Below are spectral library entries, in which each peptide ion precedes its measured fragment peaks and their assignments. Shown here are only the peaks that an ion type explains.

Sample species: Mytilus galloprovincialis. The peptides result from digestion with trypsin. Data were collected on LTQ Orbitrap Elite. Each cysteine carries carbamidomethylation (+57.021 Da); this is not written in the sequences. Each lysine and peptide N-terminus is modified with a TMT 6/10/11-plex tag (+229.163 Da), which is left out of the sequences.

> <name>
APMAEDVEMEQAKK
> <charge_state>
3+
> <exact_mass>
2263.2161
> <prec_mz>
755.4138
102.05,0.03 (immonium E)
230.17,1.00 (whole tag)
273.21,0.27 (a1)
301.21,0.25 (b1)
376.28,0.17 (y1)
398.26,0.02 (b2)
402.79,0.02 (y3(2+))
501.31,0.03 (a3)
529.30,0.06 (b3)
600.34,0.07 (b4)
729.38,0.03 (b5)
733.53,0.03 (y2)
804.57,0.04 (y3)
844.41,0.24 (b6)
932.63,0.02 (y4)
1061.66,0.03 (y5)
1072.52,0.07 (b8)
1192.70,0.03 (y6)
1321.74,0.06 (y7)
1332.59,0.03 (b10)
1535.84,0.03 (y9)
1664.87,0.03 (y10)
1964.02,0.07 (y13)
END
Posterior probability: 0.99